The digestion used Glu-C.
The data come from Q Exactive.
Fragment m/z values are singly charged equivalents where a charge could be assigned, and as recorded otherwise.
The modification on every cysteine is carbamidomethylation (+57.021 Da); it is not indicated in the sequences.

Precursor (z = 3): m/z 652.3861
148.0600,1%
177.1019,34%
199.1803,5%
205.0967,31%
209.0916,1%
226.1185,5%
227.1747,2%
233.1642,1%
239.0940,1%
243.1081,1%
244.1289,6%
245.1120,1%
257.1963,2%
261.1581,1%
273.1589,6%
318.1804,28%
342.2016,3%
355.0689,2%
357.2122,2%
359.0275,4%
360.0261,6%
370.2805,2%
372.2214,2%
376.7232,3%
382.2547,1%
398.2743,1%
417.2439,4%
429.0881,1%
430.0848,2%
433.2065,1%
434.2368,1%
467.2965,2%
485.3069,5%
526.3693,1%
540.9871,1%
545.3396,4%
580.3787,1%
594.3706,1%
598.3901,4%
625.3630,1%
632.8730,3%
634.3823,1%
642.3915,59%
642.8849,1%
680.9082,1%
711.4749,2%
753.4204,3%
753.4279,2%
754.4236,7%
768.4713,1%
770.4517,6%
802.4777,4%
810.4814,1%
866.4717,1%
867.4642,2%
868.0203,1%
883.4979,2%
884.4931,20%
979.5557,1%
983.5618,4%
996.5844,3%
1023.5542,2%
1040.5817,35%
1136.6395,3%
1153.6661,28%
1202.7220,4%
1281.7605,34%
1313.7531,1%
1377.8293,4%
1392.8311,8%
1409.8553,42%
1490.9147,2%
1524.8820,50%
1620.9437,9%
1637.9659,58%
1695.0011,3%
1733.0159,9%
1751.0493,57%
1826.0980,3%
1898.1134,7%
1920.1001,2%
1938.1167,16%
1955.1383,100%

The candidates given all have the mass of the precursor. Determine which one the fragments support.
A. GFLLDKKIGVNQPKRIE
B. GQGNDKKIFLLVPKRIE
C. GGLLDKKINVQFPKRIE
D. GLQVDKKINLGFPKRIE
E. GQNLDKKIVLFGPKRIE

Answer A: GFLLDKKIGVNQPKRIE. How many b and y ions does each candidate match? 20 for A, 8 for B, 7 for C, 8 for D and 8 for E.

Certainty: secure
Peak labels: 148.0600 y1, 177.1019 a2, 199.1803 int. LL-CO, 205.0967 b2, 226.1185 int. QP, 227.1747 int. LL, 233.1642 int. FL-CO, 243.1081 int. NQ, 244.1289 int. DK, 257.1963 int. KK, 261.1581 int. FL, 318.1804 b3, 342.2016 int. LLD, 357.2122 int. LDK, 370.2805 int. KKI, 372.2214 int. DKK, 376.7232 y6-H2O 2+, 382.2547 int. PKR, 398.2743 int. KIGV, 417.2439 y3, 434.2368 y7-NH3 2+, 485.3069 int. LDKK, 545.3396 y4, 625.3630 y5-NH3, 632.8730 y11-NH3 2+, 642.3915 y5, 753.4279 y6-NH3, 770.4517 y6, 802.4777 b7, 810.4814 y14-H2O 2+, 867.4642 y7-NH3, 884.4931 y7, 983.5618 y8, 1023.5542 y9-NH3, 1040.5817 y9, 1136.6395 y10-NH3, 1153.6661 y10, 1281.7605 y11, 1313.7531 b12, 1392.8311 y12-NH3, 1409.8553 y12, 1524.8820 y13, 1620.9437 y14-NH3, 1637.9659 y14, 1695.0011 b15, 1751.0493 y15, 1898.1134 y16, 1955.1383 parent